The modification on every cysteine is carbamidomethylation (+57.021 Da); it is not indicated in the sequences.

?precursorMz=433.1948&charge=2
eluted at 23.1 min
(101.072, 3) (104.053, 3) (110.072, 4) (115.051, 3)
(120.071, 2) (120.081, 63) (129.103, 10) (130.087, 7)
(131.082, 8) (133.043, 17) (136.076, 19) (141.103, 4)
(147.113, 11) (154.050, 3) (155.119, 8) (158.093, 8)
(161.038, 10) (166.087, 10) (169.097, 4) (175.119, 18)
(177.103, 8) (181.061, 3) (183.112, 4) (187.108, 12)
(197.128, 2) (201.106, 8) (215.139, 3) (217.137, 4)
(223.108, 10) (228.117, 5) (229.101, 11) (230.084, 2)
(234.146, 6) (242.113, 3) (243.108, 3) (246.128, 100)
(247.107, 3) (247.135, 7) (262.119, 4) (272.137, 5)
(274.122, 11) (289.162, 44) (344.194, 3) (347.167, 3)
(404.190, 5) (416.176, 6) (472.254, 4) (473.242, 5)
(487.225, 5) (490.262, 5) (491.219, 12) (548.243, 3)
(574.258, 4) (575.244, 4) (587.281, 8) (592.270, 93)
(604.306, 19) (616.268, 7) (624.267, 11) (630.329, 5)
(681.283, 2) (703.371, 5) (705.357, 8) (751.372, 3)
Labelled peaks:
175.12 y1 +R
289.16 y2 +N
404.19 y3 +D
491.22 y4 +S
592.27 y5 +T
705.36 y6 +I
274.12 b2 +CI
158.09 y1-NH3
272.14 y2-NH3
574.26 y5-H2O
575.24 y5-NH3
133.04 a1
246.13 a2
197.13 internal IT-H2O
215.14 internal IT
Assignment: CITSDNR
Estimated probability: 0.99
Error: -1.1 ppm | Cleavages seen: 6 of 6 | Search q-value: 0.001 | Protein match: Adenosine kinase (ADK, A0A8V0ZQ37) | Position in protein: 140-146 | Protein's organism: Gallus gallus | Measured neutral mass: 864.375 Da

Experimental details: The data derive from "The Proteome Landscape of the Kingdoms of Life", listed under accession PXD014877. Protein digestion was performed with trypsin. How were the spectra acquired? On Q Exactive, using HCD.